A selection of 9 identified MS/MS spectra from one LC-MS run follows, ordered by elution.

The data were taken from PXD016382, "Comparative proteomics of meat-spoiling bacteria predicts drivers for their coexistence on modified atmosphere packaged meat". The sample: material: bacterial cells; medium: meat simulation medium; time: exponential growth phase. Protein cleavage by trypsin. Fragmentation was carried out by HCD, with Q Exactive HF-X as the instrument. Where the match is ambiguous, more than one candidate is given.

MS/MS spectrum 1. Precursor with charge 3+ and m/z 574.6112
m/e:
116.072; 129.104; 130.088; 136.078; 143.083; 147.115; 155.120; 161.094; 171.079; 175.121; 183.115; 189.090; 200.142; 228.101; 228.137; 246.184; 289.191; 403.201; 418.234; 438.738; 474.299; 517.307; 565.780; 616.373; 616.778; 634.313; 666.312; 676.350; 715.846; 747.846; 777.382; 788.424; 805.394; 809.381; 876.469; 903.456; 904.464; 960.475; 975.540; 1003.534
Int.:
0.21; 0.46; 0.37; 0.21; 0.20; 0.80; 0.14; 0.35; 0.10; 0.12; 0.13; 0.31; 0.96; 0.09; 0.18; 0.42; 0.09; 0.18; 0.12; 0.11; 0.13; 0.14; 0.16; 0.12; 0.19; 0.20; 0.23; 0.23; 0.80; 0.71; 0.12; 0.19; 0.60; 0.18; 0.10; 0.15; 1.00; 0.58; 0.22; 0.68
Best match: NIYVM[Oxidation]TEEERHER
Confidence: 90%
Chemical formula: C71H112N22O26S
Backbone bonds with an ion: 4 of 12
Identified fragments: 175.121 (y1) | 616.778 (y9^2+) | 666.312 (y10^2+) | 747.846 (y11^2+) | 228.137 (b2) | 634.313 (y10-64^2+) | 715.846 (y11-64^2+) | 200.142 (a2) | 136.078 (Y immonium)
Likely interfering peptide: STGDGDVVEAAK (2+, m/z 574.78): 147.115 (y1) | 189.090 (b2) | 289.191 (y3) | 418.234 (y4) | 517.307 (y5) | 616.373 (y6) | 788.424 (y8) | 903.456 (y9) | 960.475 (y10)

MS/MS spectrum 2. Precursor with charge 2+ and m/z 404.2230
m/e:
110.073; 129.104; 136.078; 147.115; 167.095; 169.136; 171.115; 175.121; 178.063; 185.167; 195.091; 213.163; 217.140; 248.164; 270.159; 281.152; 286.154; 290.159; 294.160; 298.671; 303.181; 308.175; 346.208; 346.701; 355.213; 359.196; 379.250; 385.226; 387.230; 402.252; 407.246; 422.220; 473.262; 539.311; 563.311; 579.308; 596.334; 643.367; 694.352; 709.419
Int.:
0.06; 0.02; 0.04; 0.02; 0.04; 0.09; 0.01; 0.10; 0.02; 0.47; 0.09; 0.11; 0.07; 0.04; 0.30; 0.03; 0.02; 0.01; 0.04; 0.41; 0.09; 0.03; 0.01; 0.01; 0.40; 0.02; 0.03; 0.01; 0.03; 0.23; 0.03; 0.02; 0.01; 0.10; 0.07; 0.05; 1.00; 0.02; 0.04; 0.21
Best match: LMSVETK
Confidence: 90%
Chemical formula: C34H62N8O12S
Backbone bonds with an ion: 4 of 6
Protein match: Baseplate upper protein immunoglobulin like domain-containing protein (RAK27_06020, A0AAW9JRI8)
Organism: Carnobacterium maltaromaticum
Identified fragments: 147.115 (y1) | 248.164 (y2) | 563.311 (y5) | 694.352 (y6) | 359.196 (y3-18) | 217.140 (a2)

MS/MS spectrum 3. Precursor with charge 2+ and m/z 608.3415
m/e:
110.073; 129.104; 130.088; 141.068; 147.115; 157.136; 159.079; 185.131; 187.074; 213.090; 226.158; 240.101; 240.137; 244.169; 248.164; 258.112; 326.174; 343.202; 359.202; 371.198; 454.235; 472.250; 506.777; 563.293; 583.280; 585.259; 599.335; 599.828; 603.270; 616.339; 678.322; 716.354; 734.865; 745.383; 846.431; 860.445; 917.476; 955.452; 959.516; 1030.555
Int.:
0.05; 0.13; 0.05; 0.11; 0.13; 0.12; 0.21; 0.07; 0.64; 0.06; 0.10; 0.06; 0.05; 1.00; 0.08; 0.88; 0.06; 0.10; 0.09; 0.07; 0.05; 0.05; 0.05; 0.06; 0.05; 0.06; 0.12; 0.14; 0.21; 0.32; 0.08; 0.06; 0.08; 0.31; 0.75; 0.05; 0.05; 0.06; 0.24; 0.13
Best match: QKVDELADGLK
Confidence: 90%
Chemical formula: C52H90N14O19
Backbone bonds with an ion: 3 of 10
Identified fragments: 147.115 (y1) | 860.445 (y8) | 959.516 (y9) | 130.088 (y1-17) | 240.137 (b2-17) | 454.235 (b4-17) | 583.280 (b5-17) | 599.335 (p-18^2+) | 599.828 (p-17^2+)

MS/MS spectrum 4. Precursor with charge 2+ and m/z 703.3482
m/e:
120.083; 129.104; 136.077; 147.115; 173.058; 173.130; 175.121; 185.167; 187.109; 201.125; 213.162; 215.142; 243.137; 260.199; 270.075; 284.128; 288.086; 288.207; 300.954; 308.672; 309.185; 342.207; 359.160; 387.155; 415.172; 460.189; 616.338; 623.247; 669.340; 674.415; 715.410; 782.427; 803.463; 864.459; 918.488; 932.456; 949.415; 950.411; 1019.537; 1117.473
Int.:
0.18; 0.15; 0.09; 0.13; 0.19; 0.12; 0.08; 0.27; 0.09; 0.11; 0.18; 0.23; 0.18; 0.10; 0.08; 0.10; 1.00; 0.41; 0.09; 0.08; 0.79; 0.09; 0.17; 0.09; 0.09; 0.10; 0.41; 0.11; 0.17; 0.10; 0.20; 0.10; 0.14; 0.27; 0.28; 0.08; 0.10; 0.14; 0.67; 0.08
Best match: DGDVTDETAEILK
Confidence: 99%
Chemical formula: C58H96N14O26
Backbone bonds with an ion: 8 of 12
Protein match: Helix-turn-helix domain-containing protein (RAK27_09235, A0AAW9JYX8)
Organism: Carnobacterium maltaromaticum
Identified fragments: 147.115 (y1) | 260.199 (y2) | 674.415 (y6) | 803.463 (y7) | 918.488 (y8) | 1019.537 (y9) | 173.058 (b2) | 288.086 (b3) | 387.155 (b4) | 129.104 (y1-18) | 270.075 (b3-18) | 359.160 (a4)

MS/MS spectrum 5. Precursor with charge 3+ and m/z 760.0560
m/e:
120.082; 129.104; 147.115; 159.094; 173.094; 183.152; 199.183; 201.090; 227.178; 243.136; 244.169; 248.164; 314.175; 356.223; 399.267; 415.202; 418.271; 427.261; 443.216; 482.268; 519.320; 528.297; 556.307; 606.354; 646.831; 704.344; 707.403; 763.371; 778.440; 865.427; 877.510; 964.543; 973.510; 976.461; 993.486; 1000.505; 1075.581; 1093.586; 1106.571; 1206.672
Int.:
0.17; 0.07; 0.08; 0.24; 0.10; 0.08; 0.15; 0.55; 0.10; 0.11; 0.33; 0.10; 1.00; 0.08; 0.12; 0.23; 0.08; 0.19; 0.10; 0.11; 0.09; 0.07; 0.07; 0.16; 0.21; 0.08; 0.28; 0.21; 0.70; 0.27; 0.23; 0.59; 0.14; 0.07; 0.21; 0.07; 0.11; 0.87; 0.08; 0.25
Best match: KNDYLEPIFGTGAEEQEIPK
Confidence: 90%
Chemical formula: C102H156N24O35
Backbone bonds with an ion: 5 of 19
Protein match: Glutamate decarboxylase (RAK27_01765, A0AAW9K1S3)
Organism: Carnobacterium maltaromaticum
Identified fragments: 147.115 (y1) | 244.169 (y2) | 1000.505 (y9) | 763.371 (b6) | 973.510 (b8) | 129.104 (y1-18) | 120.082 (F immonium)
Likely interfering peptide: AELIESVATSTGLTK (2+, m/z 760.42): 201.090 (b2) | 248.164 (y2) | 314.175 (b3) | 418.271 (y4) | 427.261 (b4) | 519.320 (y5) | 556.307 (b5) | 606.354 (y6) | 707.403 (y7) | 778.440 (y8) | 877.510 (y9) | 964.543 (y10) | 1093.586 (y11) | 1206.672 (y12)

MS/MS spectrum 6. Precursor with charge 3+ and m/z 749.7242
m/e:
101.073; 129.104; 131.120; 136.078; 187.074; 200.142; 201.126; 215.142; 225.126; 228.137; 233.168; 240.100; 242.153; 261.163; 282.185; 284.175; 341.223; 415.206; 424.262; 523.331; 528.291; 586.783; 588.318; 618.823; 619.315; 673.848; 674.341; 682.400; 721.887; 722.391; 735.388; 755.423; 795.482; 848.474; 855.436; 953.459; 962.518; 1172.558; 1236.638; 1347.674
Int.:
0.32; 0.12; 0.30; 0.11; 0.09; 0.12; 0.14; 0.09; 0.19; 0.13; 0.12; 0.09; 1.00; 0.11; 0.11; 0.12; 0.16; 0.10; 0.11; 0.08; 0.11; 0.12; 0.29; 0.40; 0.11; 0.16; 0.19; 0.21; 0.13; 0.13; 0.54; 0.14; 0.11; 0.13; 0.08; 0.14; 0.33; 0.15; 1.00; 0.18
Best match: GELTEKADEQAINIFGENLR
Confidence: 90%
Chemical formula: C96H155N27O35
Backbone bonds with an ion: 6 of 19
Protein match: Tex family protein (RAK27_02240, A0AAW9K2F2)
Organism: Carnobacterium maltaromaticum
Identified fragments: 588.318 (y5) | 735.388 (y6) | 848.474 (y7) | 962.518 (y8) | 187.074 (b2) | 1172.558 (b11) | 586.783 (b11^2+) | 341.223 (INI internal) | 101.073 (Q immonium)

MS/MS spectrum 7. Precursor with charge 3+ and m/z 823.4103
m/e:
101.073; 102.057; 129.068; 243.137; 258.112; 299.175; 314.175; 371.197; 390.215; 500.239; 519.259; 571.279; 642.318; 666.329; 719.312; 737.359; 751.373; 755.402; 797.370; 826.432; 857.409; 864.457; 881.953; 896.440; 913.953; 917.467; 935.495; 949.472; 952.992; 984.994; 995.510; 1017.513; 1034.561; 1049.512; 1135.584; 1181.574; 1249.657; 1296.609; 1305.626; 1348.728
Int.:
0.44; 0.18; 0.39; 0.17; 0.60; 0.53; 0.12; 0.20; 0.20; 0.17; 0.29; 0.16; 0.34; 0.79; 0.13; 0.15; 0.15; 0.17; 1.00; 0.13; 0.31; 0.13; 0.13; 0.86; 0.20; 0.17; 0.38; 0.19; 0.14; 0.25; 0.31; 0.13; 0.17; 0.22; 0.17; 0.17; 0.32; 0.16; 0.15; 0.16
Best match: GAELEAAIAAM[Oxidation]KDGEVVMFENTR
Confidence: 99%
Chemical formula: C104H170N28O37S2
Backbone bonds with an ion: 15 of 22
Protein match: Phosphoglycerate kinase (pgk, A0AAW9JT32)
Organism: Carnobacterium maltaromaticum
Identified fragments: 390.215 (y3) | 519.259 (y4) | 666.329 (y5) | 797.370 (y6) | 896.440 (y7) | 995.510 (y8) | 1181.574 (y10) | 1296.609 (y11) | 857.409 (y15^2+) | 913.953 (y16^2+) | 949.472 (y17^2+) | 984.994 (y18^2+) | 1049.512 (y19^2+) | 129.068 (b2) | 258.112 (b3) | 371.197 (b4) | 500.239 (b5) | 571.279 (b6) | 642.318 (b7) | 755.402 (b8) | 737.359 (b15^2+) | 881.953 (y16-64^2+) | 917.467 (y17-64^2+) | 952.992 (y18-64^2+) | 1017.513 (y19-64^2+) | 101.073 (a2) | 243.137 (EL internal) | 314.175 (AEL internal) | 102.057 (E immonium)
Likely interfering peptide: VAQVNTVAIEDVFNK (2+, m/z 823.95): 299.175 (b3) | 751.373 (y6) | 864.457 (y7) | 935.495 (y8) | 1034.561 (y9) | 1249.657 (y11) | 1348.728 (y12)

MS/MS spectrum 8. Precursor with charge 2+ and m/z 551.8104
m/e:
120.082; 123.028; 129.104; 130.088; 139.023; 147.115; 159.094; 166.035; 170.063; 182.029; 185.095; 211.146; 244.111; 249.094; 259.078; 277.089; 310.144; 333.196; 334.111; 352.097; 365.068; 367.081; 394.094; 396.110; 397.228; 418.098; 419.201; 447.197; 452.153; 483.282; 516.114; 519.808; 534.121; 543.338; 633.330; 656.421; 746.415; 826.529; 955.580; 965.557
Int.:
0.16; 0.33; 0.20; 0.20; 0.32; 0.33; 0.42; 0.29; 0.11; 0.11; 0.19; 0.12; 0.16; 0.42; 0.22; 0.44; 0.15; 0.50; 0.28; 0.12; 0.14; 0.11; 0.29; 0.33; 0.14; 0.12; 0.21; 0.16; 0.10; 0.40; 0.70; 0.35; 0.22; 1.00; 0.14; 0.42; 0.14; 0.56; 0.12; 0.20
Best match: M[Oxidation]EGILPLWK
Confidence: 99%
Chemical formula: C52H83N11O13S
Backbone bonds with an ion: 7 of 8
Protein match: tRNA pseudouridine synthase B (truB, A0AAW9K0R4)
Organism: Carnobacterium maltaromaticum
Identified fragments: 147.115 (y1) | 333.196 (y2) | 543.338 (y4) | 656.421 (y5) | 826.529 (y7) | 955.580 (y8) | 277.089 (b2) | 334.111 (b3) | 447.197 (b4) | 129.104 (y1-18) | 130.088 (y1-17) | 259.078 (b2-18) | 249.094 (a2) | 419.201 (a4) | 519.808 (p-64^2+) | 211.146 (LP internal) | 397.228 (PLW internal) | 159.094 (W immonium)

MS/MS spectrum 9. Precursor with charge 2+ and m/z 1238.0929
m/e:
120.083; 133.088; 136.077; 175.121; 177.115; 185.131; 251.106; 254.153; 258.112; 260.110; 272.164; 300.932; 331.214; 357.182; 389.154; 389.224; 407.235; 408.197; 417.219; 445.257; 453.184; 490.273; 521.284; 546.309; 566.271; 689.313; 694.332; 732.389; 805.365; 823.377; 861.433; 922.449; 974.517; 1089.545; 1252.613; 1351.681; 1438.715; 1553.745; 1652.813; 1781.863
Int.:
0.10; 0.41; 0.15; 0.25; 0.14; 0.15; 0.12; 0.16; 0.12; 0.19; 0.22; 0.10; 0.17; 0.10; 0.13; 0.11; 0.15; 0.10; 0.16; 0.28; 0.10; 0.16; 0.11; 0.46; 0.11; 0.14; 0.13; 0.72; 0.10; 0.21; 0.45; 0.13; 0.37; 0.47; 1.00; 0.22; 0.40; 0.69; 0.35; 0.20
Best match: LASYMQEVDSVYDLEWTNGVR
Confidence: 99%
Chemical formula: C109H163N27O37S
Backbone bonds with an ion: 17 of 20
Protein match: Glycine--tRNA ligase alpha subunit (glyQ, A0AAW9JWU7)
Organism: Carnobacterium maltaromaticum
Identified fragments: 175.121 (y1) | 331.214 (y3) | 445.257 (y4) | 546.309 (y5) | 732.389 (y6) | 861.433 (y7) | 974.517 (y8) | 1089.545 (y9) | 1252.613 (y10) | 1351.681 (y11) | 1438.715 (y12) | 1553.745 (y13) | 1652.813 (y14) | 1781.863 (y15) | 185.131 (b2) | 272.164 (b3) | 566.271 (b5) | 694.332 (b6) | 823.377 (b7) | 922.449 (b8) | 254.153 (b3-18) | 417.219 (b4-18) | 805.365 (b7-18) | 251.106 (SY internal) | 258.112 (QE internal) | 260.110 (MQ internal) | 357.182 (QEV internal) | 389.154 (MQE internal) | 453.184 (ASYM internal) | 136.077 (Y immonium)